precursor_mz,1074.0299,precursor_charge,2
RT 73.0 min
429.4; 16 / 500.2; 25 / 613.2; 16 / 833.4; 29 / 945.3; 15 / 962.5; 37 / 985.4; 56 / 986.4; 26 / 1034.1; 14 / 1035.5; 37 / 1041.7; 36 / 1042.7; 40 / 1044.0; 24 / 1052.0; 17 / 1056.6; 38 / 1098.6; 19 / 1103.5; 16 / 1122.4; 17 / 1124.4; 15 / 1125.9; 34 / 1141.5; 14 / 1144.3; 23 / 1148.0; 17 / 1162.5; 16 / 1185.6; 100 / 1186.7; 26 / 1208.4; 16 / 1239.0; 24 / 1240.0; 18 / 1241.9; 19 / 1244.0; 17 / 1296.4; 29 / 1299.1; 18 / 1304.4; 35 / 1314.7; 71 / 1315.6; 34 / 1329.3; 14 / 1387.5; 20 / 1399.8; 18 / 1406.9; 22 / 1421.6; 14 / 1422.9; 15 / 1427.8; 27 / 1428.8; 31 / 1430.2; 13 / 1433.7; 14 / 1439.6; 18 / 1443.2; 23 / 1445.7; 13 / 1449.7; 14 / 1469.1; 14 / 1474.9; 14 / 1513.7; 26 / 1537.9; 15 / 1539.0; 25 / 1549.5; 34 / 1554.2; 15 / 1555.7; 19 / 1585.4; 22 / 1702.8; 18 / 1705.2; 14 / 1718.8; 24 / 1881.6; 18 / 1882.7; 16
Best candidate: SDLEM[+15.9949]QIESLNEELAYLK[+6.0201], probability 99%
Theoretical neutral mass: 2146.0447 Da
Precursor error: +0.3 ppm
Bond coverage: 10 of 17
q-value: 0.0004
Species: Mus musculus
Precursor neutral mass: 2146.045 Da
Stretches of unproven order: S1-E4, N11-E13, Y16-K18
Peak labels: 429.4 y3, 500.2 y4, 613.2 y5, 833.4 b7, 945.3 b8-NH3, 962.5 b8, 985.4 y8, 986.4 y8 isotope, 1098.6 y9, 1162.5 b10, 1185.6 y10, 1186.7 y10 isotope, 1314.7 y11, 1315.6 y11 isotope, 1387.5 b12-H2O, 1427.8 y12, 1555.7 y13, 1702.8 y14, 1718.8 b15

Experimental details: The sample was taken from Mus musculus. Recorded for this sample: treatment: pulsed SILAC heavy lysine diet. The proteins were cleaved with trypsin. Fragmentation = CID. The fragment scans are low resolution (about ±0.5 m/z).